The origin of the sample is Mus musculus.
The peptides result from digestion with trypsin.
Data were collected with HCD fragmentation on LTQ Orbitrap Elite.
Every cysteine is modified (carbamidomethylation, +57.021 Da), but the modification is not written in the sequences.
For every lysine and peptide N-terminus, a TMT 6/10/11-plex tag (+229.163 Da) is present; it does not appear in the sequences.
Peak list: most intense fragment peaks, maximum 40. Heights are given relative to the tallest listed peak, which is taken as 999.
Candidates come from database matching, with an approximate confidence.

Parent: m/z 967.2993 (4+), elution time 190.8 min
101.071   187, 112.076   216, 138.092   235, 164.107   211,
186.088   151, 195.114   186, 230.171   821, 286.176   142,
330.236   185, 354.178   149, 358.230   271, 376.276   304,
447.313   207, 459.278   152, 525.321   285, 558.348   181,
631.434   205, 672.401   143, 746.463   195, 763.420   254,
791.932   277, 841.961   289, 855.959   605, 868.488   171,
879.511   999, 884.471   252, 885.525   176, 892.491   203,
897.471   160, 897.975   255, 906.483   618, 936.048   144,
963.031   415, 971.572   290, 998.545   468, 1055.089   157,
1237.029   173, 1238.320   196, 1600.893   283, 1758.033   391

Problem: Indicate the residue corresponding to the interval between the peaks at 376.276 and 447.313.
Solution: The step is 71.037; alanine (A) has residue mass 71.037 and matches it.

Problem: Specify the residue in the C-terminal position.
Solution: Residue: lysine (K).

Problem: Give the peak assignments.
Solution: 101.071: imm. Q; 186.088: internal-QG; 230.171: tag ion; 286.176: internal-TIA; 330.236: a(1); 354.178: internal-PAQG; 358.230: b(1); 376.276: y(1); 447.313: y(2); 459.278: b(2); 525.321: y(7)^2; 558.348: b(3); 631.434: y(4); 746.463: y(5); 763.420: b(13)^2; 791.932: b(14)^2; 855.959: b(15)^2; 868.488: b(6)-NH3; 879.511: y(14)^2; 897.471: b(16)-H2O^2; 897.975: b(16)-NH3^2; 906.483: b(16)^2; 936.048: y(15)^2; 963.031: b(17)^2; 971.572: y(16)^2; 998.545: b(18)^2; 1055.089: b(19)^2; 1758.033: y(14)

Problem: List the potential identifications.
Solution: QTVNRGPGLGSTQGQTIALPAQGLIEFRDALAK (high, 99%)

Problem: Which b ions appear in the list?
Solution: b1, b2, b3, b13, b14, b15, b16, b17, b18 and b19.